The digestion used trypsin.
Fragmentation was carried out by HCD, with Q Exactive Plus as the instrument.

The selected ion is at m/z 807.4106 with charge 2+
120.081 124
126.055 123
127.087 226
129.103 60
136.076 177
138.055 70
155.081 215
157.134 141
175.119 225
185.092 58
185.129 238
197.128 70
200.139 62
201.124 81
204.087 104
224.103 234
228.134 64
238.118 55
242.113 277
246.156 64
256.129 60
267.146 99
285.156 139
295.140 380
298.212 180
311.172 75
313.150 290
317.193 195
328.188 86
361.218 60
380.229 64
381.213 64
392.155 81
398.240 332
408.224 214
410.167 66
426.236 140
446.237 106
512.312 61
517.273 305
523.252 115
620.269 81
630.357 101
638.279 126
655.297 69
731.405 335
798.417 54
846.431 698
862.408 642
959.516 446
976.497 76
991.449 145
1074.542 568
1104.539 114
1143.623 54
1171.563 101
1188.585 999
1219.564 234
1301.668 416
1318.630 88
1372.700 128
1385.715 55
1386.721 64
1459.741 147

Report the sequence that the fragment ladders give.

Neutral mass 1612.807 Da (precursor m/z 807.4106, 2+).

y series, C-terminal residue first, counted from water plus a proton (19.018):
y1 175.119: +156.101 = R
y2 246.156: +71.037 = A
y3 317.193: +71.037 = A
y4 446.237: +129.044 = E
y5 517.273: +71.036 = A
y6 630.357: +113.084 = L/I
y7 731.405: +101.048 = T
y8 846.431: +115.026 = D
y9 959.516: +113.085 = L/I
y10 1074.542: +115.026 = D
y11 1188.585: +114.043 = N
y12 1301.668: +113.083 = L/I
y13 1372.700: +71.032 = A
y14 1459.741: +87.041 = S
Beyond the last y ion, up to the whole peptide (MH+): 154.07 = a gap consistent with G + P

Take a proton (1.007) as the start and read the b series from the N-terminus:
b2 155.081: +154.074 = a gap consistent with G + P
b3 242.113: +87.032 = S
b4 313.150: +71.037 = A
b5 426.236: +113.086 = L/I

So far the sequence reads <gap 154.074>SALNDLDTLAEAAR, with masses in place of the unread parts. L stands for leucine or isoleucine, which have the same mass.

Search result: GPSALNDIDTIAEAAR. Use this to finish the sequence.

GP weighs 154.074, for the gap of 154.074.
Peptide mass: 1612.806 Da (calculated).

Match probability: 99%
Ions assigned: 127.09 (a2+) | 155.08 (b2+) | 157.13 (int(AL-CO)) | 175.12 (y1+) | 185.09 (int(PS)) | 185.13 (int(AL)) | 200.14 (int(LN-CO)) | 224.10 (b3-H2O+) | 228.13 (int(LN)) | 238.12 (int(PSA-H2O)) | 242.11 (b3+) | 246.16 (y2+) | 256.13 (int(PSA)) | 285.16 (a4+) | 295.14 (b4-H2O+) | 313.15 (b4+) | 317.19 (y3+) | 398.24 (a5+) | 408.22 (b5-H2O+) | 426.24 (b5+) | 446.24 (y4+) | 517.27 (y5+) | 523.25 (b6-NH3+) | 630.36 (y6+) | 638.28 (b7-NH3+) | 731.41 (y7+) | 846.43 (y8+) | 959.52 (y9+) | 1074.54 (y10+) | 1171.56 (y11-NH3+) | 1188.59 (y11+) | 1301.67 (y12+) | 1372.70 (y13+) | 1459.74 (y14+)